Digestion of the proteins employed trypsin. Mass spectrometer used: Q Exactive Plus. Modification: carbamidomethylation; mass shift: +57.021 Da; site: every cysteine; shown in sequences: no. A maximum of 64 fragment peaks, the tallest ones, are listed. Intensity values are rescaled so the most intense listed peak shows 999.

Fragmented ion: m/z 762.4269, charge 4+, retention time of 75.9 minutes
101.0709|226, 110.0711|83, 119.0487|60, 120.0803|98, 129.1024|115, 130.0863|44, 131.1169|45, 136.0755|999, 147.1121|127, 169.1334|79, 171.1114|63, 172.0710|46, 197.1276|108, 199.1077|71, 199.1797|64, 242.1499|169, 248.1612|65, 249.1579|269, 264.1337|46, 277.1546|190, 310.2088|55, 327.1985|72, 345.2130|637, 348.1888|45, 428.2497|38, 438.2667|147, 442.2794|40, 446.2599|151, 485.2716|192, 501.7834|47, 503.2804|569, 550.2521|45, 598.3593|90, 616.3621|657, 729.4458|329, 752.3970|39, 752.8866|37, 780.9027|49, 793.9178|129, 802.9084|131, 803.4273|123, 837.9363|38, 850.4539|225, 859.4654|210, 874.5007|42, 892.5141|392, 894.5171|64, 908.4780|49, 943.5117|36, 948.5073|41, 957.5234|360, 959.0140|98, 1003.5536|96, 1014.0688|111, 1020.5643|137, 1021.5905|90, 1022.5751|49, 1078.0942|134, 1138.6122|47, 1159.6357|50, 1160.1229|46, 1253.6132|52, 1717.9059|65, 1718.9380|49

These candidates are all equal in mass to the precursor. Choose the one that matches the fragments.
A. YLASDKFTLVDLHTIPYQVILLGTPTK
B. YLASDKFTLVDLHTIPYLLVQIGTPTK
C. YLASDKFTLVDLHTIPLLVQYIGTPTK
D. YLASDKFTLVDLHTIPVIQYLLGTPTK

D. b and y ions matched in the spectrum: 16 for A, 14 for B, 14 for C and 21 for D.

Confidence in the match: 99%
What each peak is: 101.0709 = imm Q; 110.0711 = imm H; 120.0803 = imm F; 129.1024 = y1-18; 130.0863 = y1-17; 136.0755 = imm Y; 147.1121 = y1; 169.1334 = int(PV-28); 171.1114 = int(LG); 197.1276 = int(PV); 199.1077 = int(TP); 242.1499 = int(IQ); 248.1612 = y2; 249.1579 = a2; 277.1546 = b2; 327.1985 = y3-18; 345.2130 = y3; 348.1888 = b3; 428.2497 = y4-18; 446.2599 = y4; 485.2716 = y5-18; 501.7834 = y9-18^2; 503.2804 = y5; 550.2521 = b5; 598.3593 = y6-18; 616.3621 = y6; 729.4458 = y7; 752.3970 = b13^2; 793.9178 = b14-18^2; 802.9084 = b14^2; 850.4539 = b15-18^2; 859.4654 = b15^2; 874.5007 = y8-18; 892.5141 = y8; 948.5073 = b17-18^2; 957.5234 = b17^2; 1003.5536 = y9-17; 1014.0688 = b18^2; 1020.5643 = y9; 1078.0942 = b19^2; 1138.6122 = b10; 1159.6357 = b20^2; 1717.9059 = b15